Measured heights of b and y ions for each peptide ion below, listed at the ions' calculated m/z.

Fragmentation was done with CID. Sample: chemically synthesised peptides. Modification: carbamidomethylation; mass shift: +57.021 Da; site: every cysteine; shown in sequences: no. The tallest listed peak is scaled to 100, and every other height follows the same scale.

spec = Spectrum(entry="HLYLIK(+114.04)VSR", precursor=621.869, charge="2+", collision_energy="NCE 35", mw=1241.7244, data={251.150: (38, "b2+"), 262.151: (4, "y2+"), 358.724: (2, "y5++"), 361.219: (6, "y3+"), 414.214: (11, "b3+"), 415.266: (3, "y6++"), 491.298: (2, "b7++"), 496.798: (2, "y7++"), 527.298: (13, "b4+"), 534.814: (3, "b8++"), 553.340: (5, "y8++"), 603.357: (93, "y4+"), 640.382: (9, "b5+"), 716.441: (21, "y5+"), 829.525: (29, "y6+"), 882.520: (5, "b6+"), 981.588: (6, "b7+"), 992.589: (100, "y7+"), 1068.620: (4, "b8+"), 1105.673: (11, "y8+")})

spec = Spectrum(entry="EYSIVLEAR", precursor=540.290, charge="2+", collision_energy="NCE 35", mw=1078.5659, data={175.119: (2, "y1+"), 246.156: (20, "y2+"), 293.113: (5, "b2+"), 375.199: (42, "y3+"), 380.145: (2, "b3+"), 394.237: (3, "y7++"), 475.769: (48, "y8++"), 488.283: (91, "y4+"), 493.229: (4, "b4+"), 587.351: (100, "y5+"), 592.298: (6, "b5+"), 700.435: (8, "y6+"), 705.382: (4, "b6+"), 787.467: (21, "y7+"), 834.424: (2, "b7+")})

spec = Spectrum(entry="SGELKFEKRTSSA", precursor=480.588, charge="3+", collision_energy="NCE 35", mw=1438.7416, data={145.061: (6, "b2+"), 177.087: (3, "y2+"), 258.145: (2, "b5++"), 274.103: (11, "b3+"), 325.185: (27, "y6++"), 365.167: (1, "y4+"), 387.187: (5, "b4+"), 389.706: (8, "y7++"), 396.200: (1, "b7++"), 460.248: (5, "b8++"), 463.241: (25, "y8++"), 515.282: (2, "b5+"), 521.268: (9, "y5+"), 527.288: (39, "y9++"), 538.298: (2, "b9++"), 583.830: (74, "y10++"), 588.822: (5, "b10++"), 632.338: (27, "b11++"), 648.351: (100, "y11++"), 649.363: (25, "y6+"), 662.351: (4, "b6+"), 675.854: (36, "b12++"), 676.862: (55, "y12++"), 778.405: (3, "y7+"), 791.393: (13, "b7+"), 925.474: (6, "y8+")})

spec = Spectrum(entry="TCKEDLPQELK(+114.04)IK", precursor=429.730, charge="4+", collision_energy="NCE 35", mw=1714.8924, data={147.113: (9, "y1+"), 248.825: (4, "y5+++"), 251.671: (3, "y3++"), 260.197: (36, "y2+"), 262.086: (6, "b2+"), 308.213: (9, "y4++"), 317.629: (13, "b5++"), 323.862: (22, "y7+++"), 361.557: (3, "y8+++"), 372.734: (30, "y5++"), 374.171: (30, "b6++"), 390.181: (12, "b3+"), 399.899: (9, "y9+++"), 422.697: (7, "b7++"), 436.764: (1, "y6++"), 442.914: (1, "y10+++"), 485.290: (91, "y7++"), 486.726: (56, "b8++"), 502.335: (100, "y3+"), 519.223: (5, "b4+"), 523.936: (7, "b12+++"), 538.956: (11, "y12+++"), 541.832: (6, "y8++"), 551.248: (91, "b9++"), 599.346: (7, "y9++"), 607.790: (14, "b10++"), 615.419: (60, "y4+"), 634.250: (7, "b5+"), 728.859: (2, "b11++"), 744.461: (10, "y5+"), 747.334: (21, "b6+")})

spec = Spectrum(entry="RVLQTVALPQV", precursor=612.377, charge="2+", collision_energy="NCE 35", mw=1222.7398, data={343.198: (61, "y3+"), 441.282: (2, "b8++"), 456.282: (10, "y4+"), 489.808: (2, "b9++"), 497.319: (4, "b4+"), 527.319: (6, "y5+"), 553.838: (15, "b10++"), 598.367: (2, "b5+"), 697.436: (10, "b6+"), 727.435: (1, "y7+"), 768.473: (11, "b7+"), 881.557: (100, "b8+")})

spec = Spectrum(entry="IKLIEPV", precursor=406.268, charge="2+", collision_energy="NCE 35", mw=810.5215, data={118.086: (4, "y1+"), 215.139: (100, "y2+"), 242.186: (73, "b2+"), 344.182: (47, "y3+"), 347.729: (35, "b6++"), 349.726: (6, "y6++"), 355.270: (40, "b3+"), 457.266: (16, "y4+"), 468.354: (63, "b4+"), 570.350: (53, "y5+"), 597.397: (93, "b5+"), 694.450: (5, "b6+"), 698.445: (15, "y6+")})

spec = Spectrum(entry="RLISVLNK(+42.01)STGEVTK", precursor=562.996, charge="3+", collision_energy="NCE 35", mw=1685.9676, data={248.160: (6, "y2+"), 270.192: (1, "b2+"), 285.192: (2, "b5++"), 341.734: (5, "b6++"), 347.229: (5, "y3+"), 361.190: (3, "y7++"), 383.277: (4, "b3+"), 398.756: (7, "b7++"), 446.243: (11, "y8++"), 470.309: (9, "b4+"), 476.271: (7, "y4+"), 483.808: (100, "b8++"), 503.264: (26, "y9++"), 527.324: (18, "b9++"), 533.293: (23, "y5+"), 569.377: (23, "b5+"), 577.848: (5, "b10++"), 606.359: (3, "b11++"), 634.341: (28, "y6+"), 652.856: (3, "y12++"), 670.880: (9, "b12++"), 682.461: (22, "b6+"), 709.398: (10, "y13++"), 720.414: (21, "b13++"), 721.373: (55, "y7+"), 770.938: (27, "b14++"), 796.504: (7, "b7+"), 891.478: (8, "y8+"), 966.609: (3, "b8+"), 1005.521: (6, "y9+")})

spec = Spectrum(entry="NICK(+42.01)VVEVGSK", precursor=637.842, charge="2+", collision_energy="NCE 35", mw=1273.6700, data={228.134: (7, "b2+"), 234.145: (2, "y2+"), 291.166: (18, "y3+"), 388.165: (9, "b3+"), 390.235: (16, "y4+"), 519.277: (25, "y5+"), 524.279: (100, "y9++"), 558.270: (10, "b4+"), 580.821: (11, "y10++"), 618.346: (28, "y6+"), 657.339: (13, "b5+"), 717.414: (26, "y7+"), 756.407: (13, "b6+"), 885.450: (11, "b7+"), 887.520: (23, "y8+"), 984.518: (19, "b8+"), 1041.540: (6, "b9+"), 1047.550: (68, "y9+"), 1128.572: (3, "b10+")})

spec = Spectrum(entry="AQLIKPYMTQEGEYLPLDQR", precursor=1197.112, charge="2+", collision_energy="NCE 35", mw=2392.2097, data={426.271: (4, "b4+"), 554.366: (3, "b5+"), 587.818: (3, "b10++"), 628.341: (29, "y5+"), 674.331: (1, "y11++"), 724.854: (3, "y12++"), 741.425: (8, "y6+"), 790.375: (3, "y13++"), 814.482: (5, "b7+"), 826.903: (3, "b14++"), 871.906: (7, "y14++"), 904.489: (9, "y7+"), 920.433: (7, "y15++"), 945.523: (7, "b8+"), 984.480: (29, "y16++"), 1033.531: (4, "y8+"), 1041.022: (3, "y17++"), 1046.570: (3, "b9+"), 1090.553: (20, "y9+"), 1097.564: (5, "y18++"), 1161.594: (8, "y19++"), 1174.629: (5, "b10+"), 1219.595: (5, "y10+"), 1303.672: (12, "b11+"), 1347.654: (3, "y11+"), 1448.702: (12, "y12+"), 1489.736: (7, "b13+"), 1579.742: (11, "y13+"), 1652.799: (4, "b14+"), 1742.805: (4, "y14+"), 1765.883: (20, "b15+"), 1839.858: (100, "y15+"), 1967.953: (11, "y16+")})

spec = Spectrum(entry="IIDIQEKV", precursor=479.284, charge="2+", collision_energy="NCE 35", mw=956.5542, data={227.175: (24, "b2+"), 246.181: (2, "y2+"), 342.202: (8, "b3+"), 375.224: (3, "y3+"), 420.745: (11, "b7++"), 422.742: (2, "y7++"), 455.286: (4, "b4+"), 503.282: (6, "y4+"), 583.345: (3, "b5+"), 616.366: (7, "y5+"), 712.388: (7, "b6+"), 731.393: (100, "y6+"), 840.483: (9, "b7+"), 844.477: (6, "y7+")})

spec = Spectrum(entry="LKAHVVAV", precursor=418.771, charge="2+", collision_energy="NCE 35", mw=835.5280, data={189.123: (23, "y2+"), 242.186: (5, "b2+"), 262.663: (2, "y5++"), 288.192: (5, "y3+"), 313.223: (2, "b3+"), 324.713: (14, "b6++"), 360.232: (100, "b7++"), 362.229: (5, "y7++"), 387.260: (9, "y4+"), 450.282: (7, "b4+"), 524.319: (3, "y5+"), 549.351: (13, "b5+"), 595.356: (14, "y6+"), 648.419: (40, "b6+"), 719.456: (19, "b7+"), 723.451: (2, "y7+")})

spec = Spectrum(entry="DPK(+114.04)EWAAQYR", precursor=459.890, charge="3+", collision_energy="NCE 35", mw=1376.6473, data={169.595: (1, "y2++"), 175.119: (8, "y1+"), 213.087: (8, "b2+"), 228.116: (2, "b3++"), 233.624: (6, "y3++"), 269.143: (23, "y4++"), 292.637: (3, "b4++"), 304.661: (9, "y5++"), 338.182: (30, "y2+"), 385.677: (20, "b5++"), 397.701: (12, "y6++"), 421.196: (100, "b6++"), 466.241: (41, "y3+"), 520.743: (16, "b8++"), 537.278: (89, "y4+"), 583.291: (35, "y8++"), 584.267: (15, "b4+"), 602.275: (4, "b9++"), 608.315: (28, "y5+"), 631.817: (11, "y9++"), 770.347: (11, "b5+"), 794.394: (2, "y6+"), 841.384: (12, "b6+"), 912.421: (1, "b7+")})

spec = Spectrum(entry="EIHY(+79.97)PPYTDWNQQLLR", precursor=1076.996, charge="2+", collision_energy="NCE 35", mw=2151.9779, data={380.193: (4, "b3+"), 529.346: (1, "y4+"), 623.223: (18, "b4+"), 657.404: (2, "y5+"), 717.362: (7, "y11++"), 765.889: (4, "y12++"), 771.447: (3, "y6+"), 887.403: (6, "y13++"), 955.933: (14, "y14++"), 957.526: (19, "y7+"), 980.391: (2, "b7+"), 1012.475: (9, "y15++"), 1173.601: (6, "y9+"), 1196.466: (4, "b9+"), 1336.664: (2, "y10+"), 1382.545: (1, "b10+"), 1433.717: (3, "y11+"), 1530.770: (100, "y12+"), 1773.800: (4, "y13+"), 1978.874: (1, "b15+")})